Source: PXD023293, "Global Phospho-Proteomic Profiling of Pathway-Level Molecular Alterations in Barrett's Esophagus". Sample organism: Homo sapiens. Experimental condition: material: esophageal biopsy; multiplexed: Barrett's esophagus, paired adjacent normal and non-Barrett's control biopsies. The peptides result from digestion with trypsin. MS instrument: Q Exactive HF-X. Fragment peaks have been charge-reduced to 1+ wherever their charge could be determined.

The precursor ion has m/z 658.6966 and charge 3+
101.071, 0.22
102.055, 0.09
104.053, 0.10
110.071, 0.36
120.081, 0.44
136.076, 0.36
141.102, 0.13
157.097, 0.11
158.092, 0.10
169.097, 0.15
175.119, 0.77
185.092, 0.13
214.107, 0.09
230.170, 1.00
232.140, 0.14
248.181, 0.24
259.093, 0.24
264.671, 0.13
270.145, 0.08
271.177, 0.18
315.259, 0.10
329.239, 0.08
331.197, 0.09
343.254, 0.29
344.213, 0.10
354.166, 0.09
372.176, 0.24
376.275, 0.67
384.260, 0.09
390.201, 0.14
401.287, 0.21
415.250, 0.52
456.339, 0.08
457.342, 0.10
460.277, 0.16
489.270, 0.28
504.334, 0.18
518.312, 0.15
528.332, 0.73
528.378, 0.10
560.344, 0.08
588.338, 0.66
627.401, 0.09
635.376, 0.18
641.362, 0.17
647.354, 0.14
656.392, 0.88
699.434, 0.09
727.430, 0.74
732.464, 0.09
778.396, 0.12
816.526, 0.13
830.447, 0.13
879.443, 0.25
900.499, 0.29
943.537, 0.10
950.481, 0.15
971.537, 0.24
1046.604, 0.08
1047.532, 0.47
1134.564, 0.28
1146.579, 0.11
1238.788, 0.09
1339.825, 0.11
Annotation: y1 (175.12); y4 (518.31); y5 (647.35); y6 (778.40); y7 (879.44); y8 (950.48); y9 (1047.53); y10 (1134.56); b1 (344.21); b2 (415.25); b3 (528.33); b4 (656.39); b5 (727.43); y1-NH3 (158.09); a5 (699.43); PAT internal (270.15); imm(Q) (101.07); imm(E) (102.06); imm(M) (104.05); intact tag (230.17)
Proposed sequence: (+229.16)-NALQAISPATMEVLMR (confident)
Mods: a TMT 6/10/11-plex tag on the N-terminus
Monoisotopic mass: 1973.0641 Da
Cleavages seen: 13 of 15
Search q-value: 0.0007
From protein: Neurobeachin-like protein 1 (NBEAL1, Q6ZS30)
Protein positions: 230-245